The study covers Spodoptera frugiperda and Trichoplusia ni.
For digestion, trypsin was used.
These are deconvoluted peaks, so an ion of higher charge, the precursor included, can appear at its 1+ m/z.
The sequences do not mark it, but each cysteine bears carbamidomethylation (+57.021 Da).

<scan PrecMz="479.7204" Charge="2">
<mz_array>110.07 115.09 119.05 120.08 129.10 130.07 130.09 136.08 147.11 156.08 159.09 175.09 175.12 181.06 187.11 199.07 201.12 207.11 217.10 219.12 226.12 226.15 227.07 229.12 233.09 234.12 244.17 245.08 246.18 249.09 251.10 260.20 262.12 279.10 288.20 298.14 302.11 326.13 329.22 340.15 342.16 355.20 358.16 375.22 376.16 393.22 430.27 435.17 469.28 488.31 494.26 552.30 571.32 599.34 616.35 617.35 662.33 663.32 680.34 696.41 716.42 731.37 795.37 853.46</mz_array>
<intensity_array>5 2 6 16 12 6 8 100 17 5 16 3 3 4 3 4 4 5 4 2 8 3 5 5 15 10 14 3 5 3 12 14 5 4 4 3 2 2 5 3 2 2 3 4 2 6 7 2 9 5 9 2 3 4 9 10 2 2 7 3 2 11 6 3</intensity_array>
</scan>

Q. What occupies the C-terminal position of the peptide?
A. Lysine, K.

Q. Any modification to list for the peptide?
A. The answer is yes: oxidation on M5.

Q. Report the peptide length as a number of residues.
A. 7 residues.

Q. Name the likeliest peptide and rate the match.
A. YDWTM(+15.99)VK, probability 99%

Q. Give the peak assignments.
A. 136.08 [imm(Y)], 147.11 [y_1], 159.09 [imm(W)], 251.10 [a_2], 129.10 [y_1-H2O], 731.37 [y_6-CH4SO], 494.26 [y_4], 616.35 [y_5-CH4SO], 130.09 [y_1-NH3], 430.27 [y_4-CH4SO], 680.34 [y_5], 393.22 [y_3], 795.37 [y_6], 329.22 [y_3-CH4SO], 246.18 [y_2], 279.10 [b_2], 249.09 [internal-TM(+15.99)], 302.11 [internal-DW], 435.17 [internal-WTM(+15.99)], 663.32 [y_5-NH3], 662.33 [y_5-H2O]

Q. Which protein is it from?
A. NADH dehydrogenase [ubiquinone] 1 alpha subcomplex subunit 11 (LOC118265937, A0A2H1WS21, Spodoptera frugiperda), residues 151 to 157.

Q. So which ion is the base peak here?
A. m/z 136.08, ion imm(Y), the immonium ion of tyrosine.

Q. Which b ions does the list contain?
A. b2.

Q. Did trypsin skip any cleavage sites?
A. It has none.